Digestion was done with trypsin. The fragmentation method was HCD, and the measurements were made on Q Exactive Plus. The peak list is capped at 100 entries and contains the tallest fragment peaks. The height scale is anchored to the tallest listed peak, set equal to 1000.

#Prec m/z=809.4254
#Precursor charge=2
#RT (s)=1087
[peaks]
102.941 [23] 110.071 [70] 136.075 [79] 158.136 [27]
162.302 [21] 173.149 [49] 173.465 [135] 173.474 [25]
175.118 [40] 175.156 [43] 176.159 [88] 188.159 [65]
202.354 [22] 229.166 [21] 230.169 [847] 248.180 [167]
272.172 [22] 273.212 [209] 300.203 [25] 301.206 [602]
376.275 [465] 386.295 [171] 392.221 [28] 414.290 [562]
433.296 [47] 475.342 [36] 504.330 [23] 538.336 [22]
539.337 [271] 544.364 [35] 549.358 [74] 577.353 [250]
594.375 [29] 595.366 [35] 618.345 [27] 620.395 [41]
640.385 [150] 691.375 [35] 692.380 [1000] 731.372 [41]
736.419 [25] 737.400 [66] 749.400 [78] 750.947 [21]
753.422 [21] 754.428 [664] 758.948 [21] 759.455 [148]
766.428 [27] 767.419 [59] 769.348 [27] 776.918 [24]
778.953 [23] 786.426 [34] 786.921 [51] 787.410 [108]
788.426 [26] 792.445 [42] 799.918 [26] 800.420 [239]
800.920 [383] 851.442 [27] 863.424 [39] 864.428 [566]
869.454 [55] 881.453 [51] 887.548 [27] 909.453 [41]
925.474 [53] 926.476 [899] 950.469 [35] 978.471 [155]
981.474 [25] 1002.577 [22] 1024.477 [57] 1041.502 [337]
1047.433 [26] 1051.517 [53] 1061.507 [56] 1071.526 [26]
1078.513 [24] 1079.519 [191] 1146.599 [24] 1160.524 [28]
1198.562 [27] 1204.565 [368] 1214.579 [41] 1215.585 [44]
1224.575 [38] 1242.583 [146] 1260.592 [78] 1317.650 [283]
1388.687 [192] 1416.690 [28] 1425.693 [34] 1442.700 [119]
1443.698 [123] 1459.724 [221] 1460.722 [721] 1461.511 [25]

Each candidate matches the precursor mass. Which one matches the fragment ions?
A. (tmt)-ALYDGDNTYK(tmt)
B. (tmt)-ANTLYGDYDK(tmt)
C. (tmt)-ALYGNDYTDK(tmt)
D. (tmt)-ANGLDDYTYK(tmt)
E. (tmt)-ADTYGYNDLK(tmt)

The answer is (tmt)-ALYDGDNTYK(tmt), option A.

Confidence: confident
Assigned peaks: 692.380 (b4); 926.476 (y6); 230.169 (whole tag); 754.428 (y4); 301.206 (b1); 864.428 (b6); 414.290 (b2); 376.275 (y1); 800.920 (precursor-NH3++); 1204.565 (y8); 1041.502 (y7); 1317.650 (y9); 539.337 (y2); 577.353 (b3); 800.420 (precursor-H2O++); 273.212 (a1); 1079.519 (b8); 386.295 (a2); 978.471 (b7); 640.385 (y3); 1242.583 (b9); 136.075 (imm(Y)); 749.400 (b5); 549.358 (a3); 737.400 (y4-NH3); 1024.477 (y7-NH3); 1061.507 (b8-H2O); 869.454 (y5); 1051.517 (a8); 1215.585 (a9 M+1); 909.453 (y6-NH3); 1214.579 (a9); 1224.575 (b9-H2O); 950.469 (a7); 851.442 (y5-H2O); 736.419 (y4-H2O)